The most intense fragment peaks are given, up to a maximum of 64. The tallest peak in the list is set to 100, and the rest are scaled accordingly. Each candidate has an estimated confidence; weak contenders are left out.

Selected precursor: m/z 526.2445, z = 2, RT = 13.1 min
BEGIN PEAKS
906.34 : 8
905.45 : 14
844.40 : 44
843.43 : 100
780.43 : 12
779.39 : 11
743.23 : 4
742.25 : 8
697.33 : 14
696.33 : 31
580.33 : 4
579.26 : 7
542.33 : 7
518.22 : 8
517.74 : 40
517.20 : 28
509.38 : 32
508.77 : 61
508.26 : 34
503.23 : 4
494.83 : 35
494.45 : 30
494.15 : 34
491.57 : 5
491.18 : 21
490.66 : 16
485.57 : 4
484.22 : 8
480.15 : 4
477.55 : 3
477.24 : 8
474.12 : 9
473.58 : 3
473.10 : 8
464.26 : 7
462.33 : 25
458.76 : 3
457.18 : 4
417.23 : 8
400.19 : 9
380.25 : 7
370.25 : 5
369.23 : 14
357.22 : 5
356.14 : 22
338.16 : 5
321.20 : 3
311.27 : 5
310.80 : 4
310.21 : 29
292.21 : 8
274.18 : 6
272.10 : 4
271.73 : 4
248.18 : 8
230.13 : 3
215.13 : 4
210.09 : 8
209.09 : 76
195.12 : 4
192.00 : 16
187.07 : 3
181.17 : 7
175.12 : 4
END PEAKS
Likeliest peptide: AHM(+15.99)GDTIYK (prob. 98%)
Mods: oxidation on M3 | Calculated monoisotopic mass: 1050.4804 Da | Mass error: -5.7 ppm | Intensity explained: 44% | Backbone bonds with an ion: 5 of 8 | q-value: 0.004 | Protein: H(+)-transporting two-sector ATPase (AB1Y20_014614, A0AB34IDL3) | Taxon: Prymnesium parvum
Interpreted peaks: 310.21 y2, 696.33 y6, 843.43 y7, 490.66 y8(2+), 209.09 b2, 356.14 b3, 742.25 b7, 905.45 b8, 292.21 y2-18, 338.16 b3-18, 181.17 a2, 517.74 precursor-18(2+), 357.22 b3 isotope, 697.33 y6 isotope, 743.23 b7 isotope, 844.40 y7 isotope, 906.34 b8 isotope

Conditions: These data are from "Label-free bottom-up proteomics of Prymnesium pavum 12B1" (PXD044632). In terms of species, the sample is from Prymnesium parvum. Sample conditions: strain: 12B1; material: lyophilized cell pellet; extract: tryptic peptides (urea/SDS lysate). Enzyme used for proteolysis: trypsin. Spectra were acquired by CID fragmentation; the instrument was Orbitrap Fusion. MS2 resolution: low (0.5 m/z tolerance).